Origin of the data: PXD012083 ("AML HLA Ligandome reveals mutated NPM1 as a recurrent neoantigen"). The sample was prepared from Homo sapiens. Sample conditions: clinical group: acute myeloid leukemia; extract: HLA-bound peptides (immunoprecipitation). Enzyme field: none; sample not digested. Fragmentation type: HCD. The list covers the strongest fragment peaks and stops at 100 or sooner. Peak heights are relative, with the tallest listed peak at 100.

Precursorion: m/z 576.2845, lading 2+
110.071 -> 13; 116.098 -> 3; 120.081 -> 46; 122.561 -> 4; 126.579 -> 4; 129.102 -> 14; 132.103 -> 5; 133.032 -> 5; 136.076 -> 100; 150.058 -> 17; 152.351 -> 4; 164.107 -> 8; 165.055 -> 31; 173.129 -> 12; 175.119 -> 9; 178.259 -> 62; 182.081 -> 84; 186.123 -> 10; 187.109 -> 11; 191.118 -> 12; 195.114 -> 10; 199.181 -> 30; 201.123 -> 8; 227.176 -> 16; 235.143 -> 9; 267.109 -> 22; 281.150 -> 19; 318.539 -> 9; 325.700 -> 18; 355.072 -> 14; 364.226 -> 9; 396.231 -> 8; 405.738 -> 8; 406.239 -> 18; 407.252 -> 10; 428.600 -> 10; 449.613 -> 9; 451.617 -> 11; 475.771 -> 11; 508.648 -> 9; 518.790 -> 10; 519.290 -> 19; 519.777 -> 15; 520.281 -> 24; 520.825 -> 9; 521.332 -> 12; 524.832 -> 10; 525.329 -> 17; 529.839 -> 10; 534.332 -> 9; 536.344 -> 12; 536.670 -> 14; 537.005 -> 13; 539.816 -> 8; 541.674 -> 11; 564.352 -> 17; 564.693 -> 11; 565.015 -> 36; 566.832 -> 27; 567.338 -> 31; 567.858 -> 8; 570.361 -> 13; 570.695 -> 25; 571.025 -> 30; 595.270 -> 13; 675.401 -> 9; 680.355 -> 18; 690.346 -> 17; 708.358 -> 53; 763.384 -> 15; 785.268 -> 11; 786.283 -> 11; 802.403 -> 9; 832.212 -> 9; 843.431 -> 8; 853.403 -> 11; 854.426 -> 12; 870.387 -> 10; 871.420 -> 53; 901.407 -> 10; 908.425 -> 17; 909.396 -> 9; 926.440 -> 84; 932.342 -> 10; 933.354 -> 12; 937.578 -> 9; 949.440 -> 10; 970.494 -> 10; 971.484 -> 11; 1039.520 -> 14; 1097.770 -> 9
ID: KESYSIYVY (0.98)
Mods: none
Explained intensity: 24%
Bond coverage: 4 of 8
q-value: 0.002
Measured neutral mass: 1150.554 Da
Order taken from the database: K1-S5
Labelled peaks:
136.076	immonium Y
182.081	y1
871.420	b7
708.358	b6
281.150	y2
690.346	b6-H2O
595.270	b5
853.403	b7-H2O
970.494	b8
843.431	a7